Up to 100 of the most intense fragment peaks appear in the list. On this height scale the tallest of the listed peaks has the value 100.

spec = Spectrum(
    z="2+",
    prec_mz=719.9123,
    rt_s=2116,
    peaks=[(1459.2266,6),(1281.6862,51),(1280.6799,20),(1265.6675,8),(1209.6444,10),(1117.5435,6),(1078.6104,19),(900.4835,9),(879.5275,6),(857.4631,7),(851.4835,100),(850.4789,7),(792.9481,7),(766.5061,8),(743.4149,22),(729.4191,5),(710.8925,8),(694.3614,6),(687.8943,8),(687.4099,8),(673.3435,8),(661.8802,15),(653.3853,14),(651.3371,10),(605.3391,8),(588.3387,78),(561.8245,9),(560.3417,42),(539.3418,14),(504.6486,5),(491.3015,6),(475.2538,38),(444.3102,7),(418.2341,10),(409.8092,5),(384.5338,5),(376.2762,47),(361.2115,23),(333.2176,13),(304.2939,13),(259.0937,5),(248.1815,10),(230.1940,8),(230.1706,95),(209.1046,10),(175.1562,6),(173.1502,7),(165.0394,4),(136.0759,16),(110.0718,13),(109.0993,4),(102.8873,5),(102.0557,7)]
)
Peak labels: 136.08 (immonium Y), 230.17 (intact tag), 333.22 (a1), 361.21 (b1), 376.28 (y1), 418.23 (b2), 475.25 (b3), 539.34 (y2), 560.34 (a4), 588.34 (b4), 653.39 (y3), 851.48 (y5), 900.48 (b7), 1078.61 (y8)
Top candidate: (tmt)-MGGIPTNYK(tmt), very strong
Mods: a TMT 6/10/11-plex tag on the N-terminus and a TMT 6/10/11-plex tag on K9 | Chemical formula: C59[13C]8H109N13[15N]2O17S | Theoretical neutral mass: 1437.8056 Da | Mass error: +3.1 ppm | Bond coverage: 7 of 8 | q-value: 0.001 | Protein match: Succinate dehydrogenase [ubiquinone] flavoprotein subunit, mitochondrial (Sdha, Q920L2) | Residues: 402-410 | Peptide ends: one end was not made by the enzyme

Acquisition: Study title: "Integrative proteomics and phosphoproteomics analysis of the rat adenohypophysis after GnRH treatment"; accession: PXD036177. Sample: Rattus norvegicus. The sample: material: adenohypophysis; multiplexed conditions: negative control and GnRH (gonadorelin) treated. Proteins were digested with trypsin. Setup: Q Exactive HF, HCD.